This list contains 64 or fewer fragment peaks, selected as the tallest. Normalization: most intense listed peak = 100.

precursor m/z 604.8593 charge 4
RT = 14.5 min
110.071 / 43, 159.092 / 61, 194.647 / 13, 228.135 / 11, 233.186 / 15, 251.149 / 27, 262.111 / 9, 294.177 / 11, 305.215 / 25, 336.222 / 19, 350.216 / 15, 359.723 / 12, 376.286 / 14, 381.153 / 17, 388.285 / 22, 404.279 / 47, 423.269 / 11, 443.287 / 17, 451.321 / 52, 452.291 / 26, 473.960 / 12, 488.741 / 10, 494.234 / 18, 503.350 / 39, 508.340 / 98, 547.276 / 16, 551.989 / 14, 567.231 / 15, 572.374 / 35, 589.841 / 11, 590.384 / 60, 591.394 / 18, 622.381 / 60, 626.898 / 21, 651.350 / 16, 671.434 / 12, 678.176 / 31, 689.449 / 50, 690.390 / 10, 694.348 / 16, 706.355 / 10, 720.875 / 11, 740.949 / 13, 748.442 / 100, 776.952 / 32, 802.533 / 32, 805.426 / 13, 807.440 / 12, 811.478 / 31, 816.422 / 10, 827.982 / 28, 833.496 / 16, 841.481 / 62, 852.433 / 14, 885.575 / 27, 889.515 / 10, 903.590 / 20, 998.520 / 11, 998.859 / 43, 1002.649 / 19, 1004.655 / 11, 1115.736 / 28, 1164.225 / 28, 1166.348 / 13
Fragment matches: y1 (451.321) | y2 (508.340) | y3 (622.381) | y8^2+ (651.350) | b1 (404.279) | b2 (503.350) | b3 (590.384) | b4 (689.449) | b5 (802.533) | b6 (903.590) | b7 (1002.649) | b8 (1115.736) | b9^2+ (626.898) | b11^2+ (748.442) | b12^2+ (841.481) | y4-NH3^2+ (359.723) | b3-H2O (572.374) | b4-H2O (671.434) | b6-H2O (885.575) | b13-NH3^2+ (889.515) | a1 (376.286) | int. LN (228.135) | int. LH (251.149) | int. VLH (350.216) | int. HQD (381.153) | int. LHQD (494.234) | int. HQDW (567.231) | imm. H (110.071) | imm. W (159.092) | cleaved tag (305.215)
Peptide matches:
1. (tmtpro)-VVSVLTVLHQDWLNGK(tmtpro)	0.99
Mods: a TMTpro tag on the N-terminus and a TMTpro tag on K16
Calculated mass: 2415.4135 Da
Precursor mass error: -2.2 ppm
Share of listed intensity explained: 64%
Backbone bonds with an ion: 14 of 15
Neutral mass: 2415.408 Da

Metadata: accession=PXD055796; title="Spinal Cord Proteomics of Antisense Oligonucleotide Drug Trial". Species of origin: Homo sapiens. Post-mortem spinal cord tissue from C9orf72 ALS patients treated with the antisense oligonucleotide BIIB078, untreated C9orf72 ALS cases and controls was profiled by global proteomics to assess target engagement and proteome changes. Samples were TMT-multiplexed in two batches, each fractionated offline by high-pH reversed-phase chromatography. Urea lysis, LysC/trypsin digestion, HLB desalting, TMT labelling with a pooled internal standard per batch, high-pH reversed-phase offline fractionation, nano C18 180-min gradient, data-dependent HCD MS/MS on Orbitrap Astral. Experimental condition: run type: fraction series; material: spinal cord tissue; extract: high-pH reversed-phase peptide fraction; fraction: 56. Enzymatic digestion was performed using trypsin. Mass spectrometer: Orbitrap Astral. Fragmentation method: HCD.